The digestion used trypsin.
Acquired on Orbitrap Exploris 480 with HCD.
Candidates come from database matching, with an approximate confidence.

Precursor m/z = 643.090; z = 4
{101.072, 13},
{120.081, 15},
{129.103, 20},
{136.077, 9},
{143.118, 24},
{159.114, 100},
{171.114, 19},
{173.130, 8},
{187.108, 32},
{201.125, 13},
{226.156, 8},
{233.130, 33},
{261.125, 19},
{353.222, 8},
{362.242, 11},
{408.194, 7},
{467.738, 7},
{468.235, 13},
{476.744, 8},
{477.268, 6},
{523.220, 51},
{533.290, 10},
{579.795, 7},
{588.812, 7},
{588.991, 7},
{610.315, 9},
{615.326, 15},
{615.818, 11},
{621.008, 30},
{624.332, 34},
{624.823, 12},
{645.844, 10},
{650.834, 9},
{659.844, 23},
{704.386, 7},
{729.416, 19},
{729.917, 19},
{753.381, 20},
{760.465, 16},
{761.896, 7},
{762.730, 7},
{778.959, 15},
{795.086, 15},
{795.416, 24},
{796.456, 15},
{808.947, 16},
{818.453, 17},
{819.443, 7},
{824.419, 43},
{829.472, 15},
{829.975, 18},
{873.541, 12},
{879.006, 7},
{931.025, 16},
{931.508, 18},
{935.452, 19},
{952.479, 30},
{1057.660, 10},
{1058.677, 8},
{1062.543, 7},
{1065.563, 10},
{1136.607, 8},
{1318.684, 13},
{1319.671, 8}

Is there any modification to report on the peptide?
No reportable modification.

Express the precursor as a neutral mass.
2568.331 Da, obtained as 4 × (m/z − 1.00728).

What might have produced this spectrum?
SVPYFDPKLDVTAAIQAEFDKSK (0.99)

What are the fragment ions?
y3 +KSK (362.242); y4 +D (477.268); y5 +F (624.332); y6 +E (753.381); y7 +A (824.419); y8 +Q (952.479); y8^2+ (476.744); y9 +I (1065.563); y9^2+ (533.290); y10 +A (1136.607); y13^2+ +VTA (704.386); y14^2+ +D (761.896); y17^2+ +PKL (931.025); y17^3+ (621.008); y20^3+ +YFD (762.730); y21^3+ +P (795.086); b2 +SV (187.108); b8^2+ (467.738); y1-18 (129.103); y8-17 (935.452); y8-17^2+ (468.235); y12-18^2+ (645.844); a2 (159.114); int VT-28 (173.130); int VT (201.125); int PK (226.156); int PY-28 (233.130); int PY (261.125); int PYF (408.194); int PYFD (523.220); Imm-Q (101.072); Imm-F (120.081); Imm-Y (136.077); y21^3+ iso1 (795.416)

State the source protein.
Molecular chaperone Skp (C3Y92_03375, A0A4P6HIT8, Solidesulfovibrio carbinolicus), residues 146 to 168.